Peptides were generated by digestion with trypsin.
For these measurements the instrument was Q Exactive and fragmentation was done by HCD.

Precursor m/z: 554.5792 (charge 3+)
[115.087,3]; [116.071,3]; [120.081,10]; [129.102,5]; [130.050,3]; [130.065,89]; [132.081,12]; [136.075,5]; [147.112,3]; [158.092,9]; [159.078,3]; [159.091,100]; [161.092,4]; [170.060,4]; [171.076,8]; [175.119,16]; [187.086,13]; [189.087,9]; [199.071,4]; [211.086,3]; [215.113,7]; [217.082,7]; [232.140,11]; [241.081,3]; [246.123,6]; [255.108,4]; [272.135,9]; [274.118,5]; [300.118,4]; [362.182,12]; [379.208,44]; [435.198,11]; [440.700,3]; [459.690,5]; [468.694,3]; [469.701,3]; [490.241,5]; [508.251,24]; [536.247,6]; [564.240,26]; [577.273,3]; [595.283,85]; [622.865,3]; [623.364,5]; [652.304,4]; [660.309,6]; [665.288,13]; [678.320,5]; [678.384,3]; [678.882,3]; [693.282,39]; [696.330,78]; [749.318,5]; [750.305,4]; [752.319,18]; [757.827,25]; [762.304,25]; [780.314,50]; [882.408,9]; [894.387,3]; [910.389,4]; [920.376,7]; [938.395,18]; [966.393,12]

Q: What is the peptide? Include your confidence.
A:
1. RDYEESWTSEFGR (confidence 99%)

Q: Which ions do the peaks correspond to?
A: 120.08 -> Imm-F, 136.08 -> Imm-Y, 158.09 -> y1-NH3, 159.09 -> Imm-W, 161.09 -> internal-TS-CO, 171.08 -> internal-TS-H2O, 175.12 -> y1, 189.09 -> internal-TS, 199.07 -> internal-ES-H2O, 215.11 -> y2-NH3, 217.08 -> internal-ES, 232.14 -> y2, 246.12 -> internal-SW-CO, 255.11 -> b2-NH3, 272.14 -> b2, 274.12 -> internal-SW, 362.18 -> y3-NH3, 379.21 -> y3, 435.20 -> b3, 490.24 -> y4-H2O, 508.25 -> y4, 536.25 -> a4, 564.24 -> b4, 577.27 -> y5-H2O, 595.28 -> y5, 665.29 -> a5, 678.32 -> y6-H2O, 693.28 -> b5, 696.33 -> y6, 752.32 -> a6, 762.30 -> b6-H2O, 780.31 -> b6, 882.41 -> y7, 938.40 -> a7, 966.39 -> b7